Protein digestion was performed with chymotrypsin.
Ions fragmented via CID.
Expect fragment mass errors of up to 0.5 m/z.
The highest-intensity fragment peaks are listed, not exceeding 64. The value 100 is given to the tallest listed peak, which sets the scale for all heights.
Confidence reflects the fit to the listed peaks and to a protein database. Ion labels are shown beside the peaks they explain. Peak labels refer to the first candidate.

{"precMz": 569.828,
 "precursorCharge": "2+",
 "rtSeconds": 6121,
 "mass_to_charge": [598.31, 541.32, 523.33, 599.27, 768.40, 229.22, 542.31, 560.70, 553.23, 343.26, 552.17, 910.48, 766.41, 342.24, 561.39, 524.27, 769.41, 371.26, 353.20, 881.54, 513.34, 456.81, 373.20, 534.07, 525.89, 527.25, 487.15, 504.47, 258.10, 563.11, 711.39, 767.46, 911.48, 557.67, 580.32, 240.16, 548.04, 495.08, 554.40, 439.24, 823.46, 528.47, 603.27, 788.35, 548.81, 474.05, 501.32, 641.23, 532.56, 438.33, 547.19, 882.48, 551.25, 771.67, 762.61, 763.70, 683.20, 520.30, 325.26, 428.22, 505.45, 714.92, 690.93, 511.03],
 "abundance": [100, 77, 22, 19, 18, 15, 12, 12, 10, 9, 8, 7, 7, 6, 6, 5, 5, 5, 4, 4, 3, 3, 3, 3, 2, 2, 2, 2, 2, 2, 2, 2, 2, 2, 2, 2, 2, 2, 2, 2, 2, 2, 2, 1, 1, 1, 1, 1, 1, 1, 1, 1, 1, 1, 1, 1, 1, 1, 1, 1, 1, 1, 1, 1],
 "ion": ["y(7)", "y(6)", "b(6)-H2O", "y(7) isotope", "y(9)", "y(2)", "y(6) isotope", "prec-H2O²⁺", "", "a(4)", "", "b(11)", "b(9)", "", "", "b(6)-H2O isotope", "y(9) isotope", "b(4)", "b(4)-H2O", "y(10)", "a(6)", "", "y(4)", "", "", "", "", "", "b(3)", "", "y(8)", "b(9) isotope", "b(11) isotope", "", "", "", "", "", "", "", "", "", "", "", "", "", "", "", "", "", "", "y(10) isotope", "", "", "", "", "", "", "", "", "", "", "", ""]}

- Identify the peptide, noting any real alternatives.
  GVTIGIGPAGSPL
Estimated confidence: 0.99
Alternatives: none in contention

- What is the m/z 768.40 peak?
  For m/z 768.40, the assignment is y(9): the last 9 residues (GIGPAGSPL), charge 1+.

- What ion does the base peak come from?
  That peak, m/z 598.31, is y(7): the last 7 residues (GPAGSPL), charge 1+.

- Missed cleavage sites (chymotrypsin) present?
  No missed cleavages.

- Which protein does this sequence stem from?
  Complement component C8 alpha chain (C8A, P07357), residues 249 to 261.